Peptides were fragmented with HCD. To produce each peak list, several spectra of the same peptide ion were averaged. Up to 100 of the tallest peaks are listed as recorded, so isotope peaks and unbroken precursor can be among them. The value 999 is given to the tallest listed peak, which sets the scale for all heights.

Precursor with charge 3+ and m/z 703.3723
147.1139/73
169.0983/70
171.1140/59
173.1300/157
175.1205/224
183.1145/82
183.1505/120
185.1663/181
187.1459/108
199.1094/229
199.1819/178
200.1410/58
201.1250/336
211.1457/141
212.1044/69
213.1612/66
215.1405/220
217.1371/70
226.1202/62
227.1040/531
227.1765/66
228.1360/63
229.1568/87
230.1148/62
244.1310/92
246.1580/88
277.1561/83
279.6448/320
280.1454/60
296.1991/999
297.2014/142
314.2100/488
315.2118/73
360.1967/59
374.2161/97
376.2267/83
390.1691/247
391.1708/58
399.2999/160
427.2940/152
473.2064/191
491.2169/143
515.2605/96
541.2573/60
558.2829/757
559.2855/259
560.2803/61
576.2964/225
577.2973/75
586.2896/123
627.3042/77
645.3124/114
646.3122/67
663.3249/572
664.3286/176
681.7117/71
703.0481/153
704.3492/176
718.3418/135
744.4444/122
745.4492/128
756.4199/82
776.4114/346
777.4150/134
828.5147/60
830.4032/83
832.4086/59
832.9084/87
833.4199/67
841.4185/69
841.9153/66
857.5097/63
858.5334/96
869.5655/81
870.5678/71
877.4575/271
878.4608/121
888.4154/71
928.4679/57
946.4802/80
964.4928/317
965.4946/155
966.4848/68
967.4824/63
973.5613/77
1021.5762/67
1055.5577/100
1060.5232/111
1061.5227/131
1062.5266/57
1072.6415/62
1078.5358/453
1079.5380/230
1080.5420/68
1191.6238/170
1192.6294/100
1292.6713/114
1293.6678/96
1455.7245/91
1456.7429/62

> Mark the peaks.
173.1300 [a2+]; 175.1205 [y1+]; 183.1145 [b2-H2O+]; 183.1505 [internal-IP-CO]; 187.1459 [internal-TL-CO]; 199.1094 [internal-PE-CO]; 199.1819 [internal-II-CO]; 200.1410 [internal-LN-CO]; 201.1250 [b2+]; 211.1457 [internal-IP]; 215.1405 [internal-TL]; 227.1040 [internal-PE]; 227.1765 [internal-II]; 228.1360 [internal-LN]; 246.1580 [y2+]; 296.1991 [b3-H2O+]; 297.2014 [b3-H2O+ isotope]; 314.2100 [b3+]; 315.2118 [b3+ isotope]; 374.2161 [y3+]; 390.1691 [internal-PEY]; 391.1708 [internal-PEY isotope]; 399.2999 [a4+]; 427.2940 [b4+]; 491.2169 [internal-PEYT]; 558.2829 [y4-H2O+]; 559.2855 [y4-H2O+ isotope]; 560.2803 [y4-H2O+ 2nd isotope]; 576.2964 [y4+]; 577.2973 [y4+ isotope]; 645.3124 [y5-H2O+]; 646.3122 [y5-H2O+ isotope]; 663.3249 [y5+]; 664.3286 [y5+ isotope]; 718.3418 [internal-PEYTLN]; 776.4114 [y6+]; 777.4150 [y6+ isotope]; 832.4086 [y14-H2O++]; 832.9084 [y14-NH3++]; 833.4199 [y14-NH3++ isotope]; 841.4185 [y14++]; 841.9153 [y14++ isotope]; 877.4575 [y7+]; 878.4608 [y7+ isotope]; 946.4802 [y8-H2O+]; 964.4928 [y8+]; 965.4946 [y8+ isotope]; 966.4848 [y8+ 2nd isotope]; 967.4824 [y8+ 3rd isotope]; 1060.5232 [y9-H2O+]; 1061.5227 [y9-H2O+ isotope]; 1062.5266 [y9-H2O+ 2nd isotope]; 1078.5358 [y9+]; 1079.5380 [y9+ isotope]; 1080.5420 [y9+ 2nd isotope]; 1191.6238 [y10+]; 1192.6294 [y10+ isotope]; 1292.6713 [y11+]; 1293.6678 [y11+ isotope]; 1455.7245 [y12+]; 1456.7429 [y12+ isotope]

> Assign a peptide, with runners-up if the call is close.
  LSIIPEYTLNSTLSW[+15.9949]QAR | 0.99